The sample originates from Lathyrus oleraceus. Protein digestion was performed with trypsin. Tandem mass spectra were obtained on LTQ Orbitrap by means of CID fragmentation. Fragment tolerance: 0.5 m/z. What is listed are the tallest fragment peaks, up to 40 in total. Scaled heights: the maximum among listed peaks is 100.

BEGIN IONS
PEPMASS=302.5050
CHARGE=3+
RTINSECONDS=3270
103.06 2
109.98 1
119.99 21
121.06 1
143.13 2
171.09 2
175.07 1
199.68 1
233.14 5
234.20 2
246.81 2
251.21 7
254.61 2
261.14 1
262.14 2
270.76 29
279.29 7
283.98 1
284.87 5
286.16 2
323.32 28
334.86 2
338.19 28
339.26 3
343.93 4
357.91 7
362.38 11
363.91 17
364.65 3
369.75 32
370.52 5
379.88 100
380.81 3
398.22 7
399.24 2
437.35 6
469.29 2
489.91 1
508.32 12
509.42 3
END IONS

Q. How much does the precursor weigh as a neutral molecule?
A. Subtract 1.00728 from the m/z and multiply the result by 3: 904.493 Da.

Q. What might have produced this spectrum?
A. FLHAVYR, high

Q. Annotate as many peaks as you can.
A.
- 119.99: imm(F)
- 233.14: a2
- 254.61: y4++
- 284.87: b5++
- 323.32: y5++
- 338.19: y2
- 379.88: y6++
- 398.22: b3
- 399.24: b3 isotope
- 437.35: y3
- 508.32: y4
- 509.42: y4 isotope

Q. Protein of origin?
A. Lactoylglutathione lyase (KIW84_014886, A0A9D5BP87, Pisum sativum), residues 22 to 28.

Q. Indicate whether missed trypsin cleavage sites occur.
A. Missed sites: 0.

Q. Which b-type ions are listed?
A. b3 and b5.

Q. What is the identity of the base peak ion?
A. The signal at m/z 379.88 corresponds to y6++, namely the last 6 residues (LHAVYR), charge 2+.